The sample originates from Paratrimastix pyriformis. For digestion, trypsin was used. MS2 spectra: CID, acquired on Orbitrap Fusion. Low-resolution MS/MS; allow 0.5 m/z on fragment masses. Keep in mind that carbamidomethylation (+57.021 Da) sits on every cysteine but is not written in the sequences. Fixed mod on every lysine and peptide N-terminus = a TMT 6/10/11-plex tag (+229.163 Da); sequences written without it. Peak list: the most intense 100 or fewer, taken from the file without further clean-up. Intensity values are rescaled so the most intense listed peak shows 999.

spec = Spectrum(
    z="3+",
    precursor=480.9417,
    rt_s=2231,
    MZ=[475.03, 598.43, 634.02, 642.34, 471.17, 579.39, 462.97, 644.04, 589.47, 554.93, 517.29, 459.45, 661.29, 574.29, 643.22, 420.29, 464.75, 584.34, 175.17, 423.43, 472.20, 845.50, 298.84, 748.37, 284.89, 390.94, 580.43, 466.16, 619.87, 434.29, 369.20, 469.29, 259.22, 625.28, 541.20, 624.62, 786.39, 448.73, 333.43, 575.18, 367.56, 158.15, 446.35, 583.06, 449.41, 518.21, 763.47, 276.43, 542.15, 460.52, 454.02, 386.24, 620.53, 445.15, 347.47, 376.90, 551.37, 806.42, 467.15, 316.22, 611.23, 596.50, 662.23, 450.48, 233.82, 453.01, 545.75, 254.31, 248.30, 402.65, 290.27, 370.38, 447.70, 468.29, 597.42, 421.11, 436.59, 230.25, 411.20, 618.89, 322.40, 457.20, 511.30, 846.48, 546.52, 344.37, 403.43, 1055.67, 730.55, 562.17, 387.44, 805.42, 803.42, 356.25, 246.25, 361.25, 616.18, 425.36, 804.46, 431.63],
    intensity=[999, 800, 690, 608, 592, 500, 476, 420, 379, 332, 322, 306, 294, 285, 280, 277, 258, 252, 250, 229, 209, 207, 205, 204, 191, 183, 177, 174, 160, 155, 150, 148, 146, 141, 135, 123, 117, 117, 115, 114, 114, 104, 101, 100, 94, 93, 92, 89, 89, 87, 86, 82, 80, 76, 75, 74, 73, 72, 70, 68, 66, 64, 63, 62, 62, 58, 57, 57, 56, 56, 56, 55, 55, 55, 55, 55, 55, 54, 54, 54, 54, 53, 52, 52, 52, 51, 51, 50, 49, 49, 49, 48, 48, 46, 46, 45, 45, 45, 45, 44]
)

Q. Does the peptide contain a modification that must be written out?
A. No, none to report.

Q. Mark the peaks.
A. y1 (175.17), y2 (246.25), y4 (420.29), y5 (517.29), y5 2+ (259.22), y6 (574.29), y7 (661.29), y8 (748.37), y9 (845.50), y9 2+ (423.43), y11 (1055.67), b1 (386.24), b3 (596.50), b3 2+ (298.84), b5 2+ (390.94), b6 2+ (434.29), b7 2+ (462.97), b8 2+ (511.30), b9 2+ (554.93), b10 2+ (598.43), b11 2+ (634.02), y1-NH3 (158.15), y3-NH3 (316.22), b3-NH3 (579.39), b5-NH3 (763.47), b7-H2O 2+ (454.02), b10-H2O 2+ (589.47), p-H2O 3+ (475.03), y4 13C (421.11), y5 13C (518.21), y6 13C (575.18), b3-NH3 13C (580.43), y7 13C (662.23), y9 13C (846.48)

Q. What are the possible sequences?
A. RPLPSSGPSSAR
P(correct): 0.99

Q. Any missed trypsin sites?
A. Count: 0.

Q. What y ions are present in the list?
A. y1, y2, y4, y5, y6, y7, y8, y9 and y11.